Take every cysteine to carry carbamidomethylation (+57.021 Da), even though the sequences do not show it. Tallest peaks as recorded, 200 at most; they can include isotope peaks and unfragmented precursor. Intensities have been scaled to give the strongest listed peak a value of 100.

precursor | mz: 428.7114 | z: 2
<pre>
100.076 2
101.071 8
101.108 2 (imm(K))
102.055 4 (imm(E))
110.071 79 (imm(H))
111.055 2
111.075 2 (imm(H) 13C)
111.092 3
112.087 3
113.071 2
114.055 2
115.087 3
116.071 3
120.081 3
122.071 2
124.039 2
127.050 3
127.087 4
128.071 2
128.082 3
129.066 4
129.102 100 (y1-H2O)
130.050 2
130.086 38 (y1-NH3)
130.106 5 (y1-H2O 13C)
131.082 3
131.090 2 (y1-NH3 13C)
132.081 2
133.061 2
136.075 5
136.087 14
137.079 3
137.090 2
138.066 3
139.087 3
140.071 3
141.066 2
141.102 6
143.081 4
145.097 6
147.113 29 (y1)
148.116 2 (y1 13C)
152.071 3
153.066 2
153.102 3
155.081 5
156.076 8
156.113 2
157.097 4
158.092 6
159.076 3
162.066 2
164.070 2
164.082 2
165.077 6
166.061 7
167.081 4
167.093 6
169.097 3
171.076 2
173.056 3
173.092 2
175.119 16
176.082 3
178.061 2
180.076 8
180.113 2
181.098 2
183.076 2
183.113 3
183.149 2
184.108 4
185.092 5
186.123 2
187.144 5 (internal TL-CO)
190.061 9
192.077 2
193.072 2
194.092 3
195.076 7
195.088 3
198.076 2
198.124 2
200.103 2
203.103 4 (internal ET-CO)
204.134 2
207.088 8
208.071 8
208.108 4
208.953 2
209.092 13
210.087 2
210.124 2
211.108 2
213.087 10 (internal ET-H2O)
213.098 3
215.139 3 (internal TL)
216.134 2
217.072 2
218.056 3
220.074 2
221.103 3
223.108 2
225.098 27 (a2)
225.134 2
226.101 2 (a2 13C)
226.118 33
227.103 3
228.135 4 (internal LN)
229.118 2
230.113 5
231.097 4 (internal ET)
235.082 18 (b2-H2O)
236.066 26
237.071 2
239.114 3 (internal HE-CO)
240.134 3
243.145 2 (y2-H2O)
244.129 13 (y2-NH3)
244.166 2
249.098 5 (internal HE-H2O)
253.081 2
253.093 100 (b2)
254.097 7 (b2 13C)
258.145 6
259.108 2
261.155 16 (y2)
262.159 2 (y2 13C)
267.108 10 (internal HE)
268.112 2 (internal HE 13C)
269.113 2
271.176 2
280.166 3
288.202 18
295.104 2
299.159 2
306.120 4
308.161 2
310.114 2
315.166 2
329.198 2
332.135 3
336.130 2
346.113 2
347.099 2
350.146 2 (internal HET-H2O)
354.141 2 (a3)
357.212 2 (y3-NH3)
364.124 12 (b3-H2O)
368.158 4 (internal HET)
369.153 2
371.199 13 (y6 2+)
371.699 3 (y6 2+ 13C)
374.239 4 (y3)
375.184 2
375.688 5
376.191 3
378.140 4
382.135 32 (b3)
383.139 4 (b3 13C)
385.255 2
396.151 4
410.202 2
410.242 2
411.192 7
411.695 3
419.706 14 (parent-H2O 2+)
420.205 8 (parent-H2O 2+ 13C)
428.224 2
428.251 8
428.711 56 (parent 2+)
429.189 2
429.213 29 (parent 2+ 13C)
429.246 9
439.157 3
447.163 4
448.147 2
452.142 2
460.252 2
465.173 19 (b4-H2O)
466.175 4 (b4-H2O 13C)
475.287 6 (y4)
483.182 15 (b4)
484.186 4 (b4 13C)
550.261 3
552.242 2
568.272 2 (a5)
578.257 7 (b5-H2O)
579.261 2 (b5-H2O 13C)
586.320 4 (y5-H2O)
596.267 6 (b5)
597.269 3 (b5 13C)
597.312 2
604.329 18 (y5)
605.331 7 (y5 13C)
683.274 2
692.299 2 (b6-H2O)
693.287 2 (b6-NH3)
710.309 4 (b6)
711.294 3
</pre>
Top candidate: DHETLNK [very high]
Modifications: none
Chemical formula: C35H57N11O14
Calculated mass: 855.4086 Da
Precursor mass error: -0.5 ppm
Intensity explained: 59%
Backbone bonds with an ion: 6 of 6
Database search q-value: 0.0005
Neutral mass: 855.408 Da

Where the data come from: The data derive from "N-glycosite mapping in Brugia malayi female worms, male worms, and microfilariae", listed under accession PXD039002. The sample material stems from Brugia malayi. The protease used was trypsin. MS instrument: Q Exactive | fragmentation: HCD.